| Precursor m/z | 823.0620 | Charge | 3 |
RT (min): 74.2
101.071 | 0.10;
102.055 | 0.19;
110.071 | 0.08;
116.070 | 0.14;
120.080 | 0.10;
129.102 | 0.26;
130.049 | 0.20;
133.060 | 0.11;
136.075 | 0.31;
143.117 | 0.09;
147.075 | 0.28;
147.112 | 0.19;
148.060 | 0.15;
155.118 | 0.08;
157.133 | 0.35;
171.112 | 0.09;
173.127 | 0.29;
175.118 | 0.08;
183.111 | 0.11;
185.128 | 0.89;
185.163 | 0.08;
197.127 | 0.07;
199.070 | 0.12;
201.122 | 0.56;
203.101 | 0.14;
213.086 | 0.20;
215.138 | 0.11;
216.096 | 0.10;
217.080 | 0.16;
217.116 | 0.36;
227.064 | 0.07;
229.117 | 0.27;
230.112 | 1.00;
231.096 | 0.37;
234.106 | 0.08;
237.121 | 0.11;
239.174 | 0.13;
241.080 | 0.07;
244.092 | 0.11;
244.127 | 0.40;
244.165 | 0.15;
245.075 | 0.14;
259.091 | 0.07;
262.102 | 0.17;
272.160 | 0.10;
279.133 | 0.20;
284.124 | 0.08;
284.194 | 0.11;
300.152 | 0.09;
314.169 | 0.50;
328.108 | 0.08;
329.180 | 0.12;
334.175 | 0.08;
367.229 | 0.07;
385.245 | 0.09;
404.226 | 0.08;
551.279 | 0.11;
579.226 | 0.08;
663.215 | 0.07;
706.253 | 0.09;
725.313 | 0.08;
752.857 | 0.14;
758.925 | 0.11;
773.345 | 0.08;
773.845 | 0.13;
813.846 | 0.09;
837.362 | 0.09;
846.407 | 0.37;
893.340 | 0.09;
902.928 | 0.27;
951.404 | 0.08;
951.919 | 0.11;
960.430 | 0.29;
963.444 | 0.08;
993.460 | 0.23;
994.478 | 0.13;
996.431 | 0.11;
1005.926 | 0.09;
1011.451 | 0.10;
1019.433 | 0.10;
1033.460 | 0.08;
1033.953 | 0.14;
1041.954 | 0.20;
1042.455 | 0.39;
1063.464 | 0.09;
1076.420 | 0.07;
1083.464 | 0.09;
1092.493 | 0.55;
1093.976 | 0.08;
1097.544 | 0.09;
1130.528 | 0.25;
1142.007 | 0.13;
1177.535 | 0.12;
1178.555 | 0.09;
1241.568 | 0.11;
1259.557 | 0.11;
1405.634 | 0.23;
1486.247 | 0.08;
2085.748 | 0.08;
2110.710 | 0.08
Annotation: 147.11 y1 +K, 551.28 y4 +EQF, 846.41 y7 +GHT, 993.46 y8 +F, 1130.53 y9 +H, 1405.63 y11 +FQ, 752.86 y12^2 +V, 902.93 y15^2 +NGE, 960.43 y16^2 +D, 1041.95 y17^2 +Y, 1092.49 y18^2 +T, 1142.01 y19^2 +V, 1177.54 y20^2 +A, 185.13 b2 +IA, 284.19 b3 +V, 385.25 b4 +T, 963.44 b9, 129.10 y1-H2O, 404.23 y3-H2O, 1241.57 y10-NH3, 951.92 y16-NH3^2, 1033.46 y17-NH3^2, 1083.46 y18-H2O^2, 367.23 b4-H2O, 157.13 a2, 272.16 internal AVT, 101.07 imm. Q, 102.06 imm. E, 110.07 imm. H, 120.08 imm. F, 136.08 imm. Y, 1033.95 y17-NH3^2 iso1, 1042.46 y17^2 iso1
Proposed peptides: {"IAVTYDNGEVFQHFGHTEQFK": "firm, 99%"}
PTMs: none
Chemical formula: C113H159N29O34
Error: +1.5 ppm
Intensity explained: 40%
Cleavages seen: 13 of 20
Measured neutral mass: 2466.164 Da
Order not fixed by the main ion series: N7-E9, F11-Q12, G15-T17, E18-F20

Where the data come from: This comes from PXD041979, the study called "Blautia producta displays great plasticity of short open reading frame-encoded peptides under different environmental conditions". The sample material stems from Blautia producta ATCC 27340 = DSM 2950. Sample details: strain: DSM 2950; genome: CP039126; material: cells; time: exponential phase; medium: YCFA; extract: low-molecular-weight fraction, basic depletion (ACN/TEAB). The peptides come from proteins digested with trypsin. Ions fragmented via HCD.